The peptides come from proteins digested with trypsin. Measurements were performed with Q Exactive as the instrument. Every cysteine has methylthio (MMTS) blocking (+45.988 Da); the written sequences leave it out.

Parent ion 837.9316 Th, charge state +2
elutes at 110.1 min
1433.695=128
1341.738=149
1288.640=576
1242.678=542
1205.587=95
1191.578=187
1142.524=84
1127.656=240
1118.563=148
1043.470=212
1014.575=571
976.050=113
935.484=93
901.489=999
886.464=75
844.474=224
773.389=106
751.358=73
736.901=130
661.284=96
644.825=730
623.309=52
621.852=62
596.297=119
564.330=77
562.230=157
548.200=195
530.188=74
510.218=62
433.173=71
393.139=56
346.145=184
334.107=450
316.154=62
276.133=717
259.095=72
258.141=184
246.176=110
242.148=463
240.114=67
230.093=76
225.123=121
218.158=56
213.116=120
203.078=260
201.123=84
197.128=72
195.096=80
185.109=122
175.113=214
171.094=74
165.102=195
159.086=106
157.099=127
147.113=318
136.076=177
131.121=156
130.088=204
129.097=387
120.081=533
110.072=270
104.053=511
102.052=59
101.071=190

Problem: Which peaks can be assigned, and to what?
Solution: {"104.053": "immonium M", "120.081": "immonium F", "130.088": "y1-NH3", "147.113": "y1", "258.141": "y2-H2O", "334.107": "b3", "346.145": "internal DMV", "433.173": "b4", "530.188": "b5-H2O", "548.200": "b5", "564.330": "y10++", "621.852": "y11++", "661.284": "b6", "736.901": "y13++", "844.474": "y7", "901.489": "y8", "1014.575": "y9", "1127.656": "y10", "1242.678": "y11", "1341.738": "y12"}

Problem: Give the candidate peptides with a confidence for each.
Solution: SDMVDLLGPRPFAEK (99%)

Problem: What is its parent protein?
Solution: AFG3 like matrix AAA peptidase subunit 2 (AFG3L2, A0A8V0X9X4), residues 740 to 754.

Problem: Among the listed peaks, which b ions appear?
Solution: b3, b4, b5 and b6.

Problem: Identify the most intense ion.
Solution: m/z 901.489 is y8: the last 8 residues (GPRPFAEK), charge 1+.

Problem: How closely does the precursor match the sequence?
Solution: m/z (calc) = 837.9296; error = +2.4 ppm.